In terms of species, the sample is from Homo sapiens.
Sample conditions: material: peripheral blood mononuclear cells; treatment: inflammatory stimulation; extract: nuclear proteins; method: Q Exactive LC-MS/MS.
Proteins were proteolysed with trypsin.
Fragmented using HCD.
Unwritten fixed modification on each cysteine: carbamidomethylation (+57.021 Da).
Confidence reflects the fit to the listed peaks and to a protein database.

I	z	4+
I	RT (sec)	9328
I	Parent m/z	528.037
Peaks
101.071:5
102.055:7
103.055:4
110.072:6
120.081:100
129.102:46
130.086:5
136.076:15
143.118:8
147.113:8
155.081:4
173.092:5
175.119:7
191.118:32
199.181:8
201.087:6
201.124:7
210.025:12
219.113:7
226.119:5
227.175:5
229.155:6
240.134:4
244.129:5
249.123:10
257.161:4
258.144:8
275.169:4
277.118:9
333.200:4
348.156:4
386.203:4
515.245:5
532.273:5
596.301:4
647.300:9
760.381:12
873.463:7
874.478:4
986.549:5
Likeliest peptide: AFEAVDKAYKLLLDQEQK
Chance of being right: 99%
Lower-ranked matches: none
Modifications: none
Formula: C96H153N23O30
Intensity explained: 82%
Cleavages seen: 9 of 17
Taxon: Homo sapiens
Precursor neutral mass: 2108.119 Da
Annotation:
147.113 y1
275.169 y2
532.273 y4
647.300 y5
760.381 y6
873.463 y7
986.549 y8
219.113 b2
348.156 b3
129.102 y1-H2O
130.086 y1-NH3
257.161 y2-H2O
258.144 y2-NH3
386.203 y3-H2O
515.245 y4-NH3
191.118 a2
173.092 int(EA-CO)
199.181 int(LL-CO)
201.087 int(EA)
227.175 int(LL)
244.129 int(DK)
249.123 int(FE-CO)
277.118 int(FE)
101.071 imm. Q
102.055 imm. E
120.081 imm. F
136.076 imm. Y